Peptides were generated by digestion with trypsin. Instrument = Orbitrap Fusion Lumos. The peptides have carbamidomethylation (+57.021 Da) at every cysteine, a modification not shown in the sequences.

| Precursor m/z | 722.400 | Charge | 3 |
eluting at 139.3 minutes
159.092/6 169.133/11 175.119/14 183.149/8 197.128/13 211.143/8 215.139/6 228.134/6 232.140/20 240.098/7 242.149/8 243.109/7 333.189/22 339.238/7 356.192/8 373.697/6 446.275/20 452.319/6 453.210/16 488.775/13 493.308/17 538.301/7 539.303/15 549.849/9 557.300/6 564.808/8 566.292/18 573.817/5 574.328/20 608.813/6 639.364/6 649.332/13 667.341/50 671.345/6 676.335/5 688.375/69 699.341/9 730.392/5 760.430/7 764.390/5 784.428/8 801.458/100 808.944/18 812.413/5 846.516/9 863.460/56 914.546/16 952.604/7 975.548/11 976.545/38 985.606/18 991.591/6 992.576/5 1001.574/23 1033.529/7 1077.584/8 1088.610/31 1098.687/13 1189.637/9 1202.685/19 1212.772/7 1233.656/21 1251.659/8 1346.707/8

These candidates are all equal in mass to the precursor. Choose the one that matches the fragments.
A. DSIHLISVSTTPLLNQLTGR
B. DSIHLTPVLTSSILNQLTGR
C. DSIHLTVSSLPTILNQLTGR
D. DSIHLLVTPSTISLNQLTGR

It is B, DSIHLTPVLTSSILNQLTGR. Per candidate, the matched b and y ions number 11 for A, 21 for B, 12 for C and 14 for D.

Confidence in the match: confident
Ion assignments:
int. PV-CO 169.133
y1 175.119
int. PV 197.128
int. LT 215.139
int. LN 228.134
y2 232.140
int. QL 242.149
int. NQ 243.109
y3 333.189
int. LNQ 356.192
b7-H2O++ 373.697
y4 446.275
b4 453.210
b9++ 488.775
a5 538.301
b10++ 539.303
y5-NH3 557.300
b5 566.292
b11-H2O++ 573.817
y5 574.328
b6-H2O 649.332
b6 667.341
y6-NH3 671.345
y6 688.375
b7 764.390
y7-NH3 784.428
y7 801.458
b8 863.460
y8 914.546
b9 976.545
y9 1001.574
b10 1077.584
y10 1088.610
y11 1189.637
b12-H2O 1233.656
b12 1251.659